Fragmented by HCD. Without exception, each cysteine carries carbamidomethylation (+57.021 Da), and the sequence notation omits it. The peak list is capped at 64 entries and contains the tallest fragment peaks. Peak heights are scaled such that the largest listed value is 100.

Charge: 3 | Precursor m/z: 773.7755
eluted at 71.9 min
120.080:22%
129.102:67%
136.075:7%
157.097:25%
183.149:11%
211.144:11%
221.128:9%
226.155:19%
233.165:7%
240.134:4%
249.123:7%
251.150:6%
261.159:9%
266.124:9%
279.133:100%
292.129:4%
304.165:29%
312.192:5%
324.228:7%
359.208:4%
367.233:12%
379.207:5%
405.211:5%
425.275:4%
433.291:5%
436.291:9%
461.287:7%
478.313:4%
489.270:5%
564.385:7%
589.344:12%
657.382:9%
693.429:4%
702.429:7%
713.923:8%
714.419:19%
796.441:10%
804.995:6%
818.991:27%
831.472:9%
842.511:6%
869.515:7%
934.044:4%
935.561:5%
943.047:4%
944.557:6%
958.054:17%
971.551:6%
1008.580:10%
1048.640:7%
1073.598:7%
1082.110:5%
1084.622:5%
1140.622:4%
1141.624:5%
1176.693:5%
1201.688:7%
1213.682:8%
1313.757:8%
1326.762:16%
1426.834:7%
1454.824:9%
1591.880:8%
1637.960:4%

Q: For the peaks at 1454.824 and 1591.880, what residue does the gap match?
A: The gap equals 137.056 and corresponds to histidine (H), which has a residue mass of 137.059.

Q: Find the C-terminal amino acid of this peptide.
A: Tyrosine, i.e. Y.

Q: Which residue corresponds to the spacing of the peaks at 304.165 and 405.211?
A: The two peaks differ by 101.046; this matches threonine (T), residue mass 101.048.

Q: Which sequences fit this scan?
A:
1) [+43.0058]-IFTPLLHQIELEKPKPIPY	99%

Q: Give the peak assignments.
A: y2 +PY = 279.133, y4 +PI = 489.270, y6 +PK = 714.419, y7 +K = 842.511, y8 +E = 971.551, y10 +EL = 1213.682, y11 +I = 1326.762, y12 +Q = 1454.824, y13 +H = 1591.880, y13^2 = 796.441, y16^2 +PLL = 958.054, y17^2 +T = 1008.580, y18^2 +F = 1082.110, b1 +[+43.0058]-I = 157.097, b2 +F = 304.165, b3 +T = 405.211, y18-NH3^2 = 1073.598, a1 = 129.102, int. PL-CO = 183.149, int. PL = 211.144, int. FT-CO = 221.128, int. KP = 226.155, int. FT = 249.123, int. LH = 251.150, int. HQ = 266.124, int. TPL = 312.192, int. PLL = 324.228, int. LHQ = 379.207, int. TPLL = 425.275, int. PKPI = 436.291, int. PLLH = 461.287, int. PLLHQ = 589.344, int. PLLHQI = 702.429, imm F = 120.080, imm Y = 136.075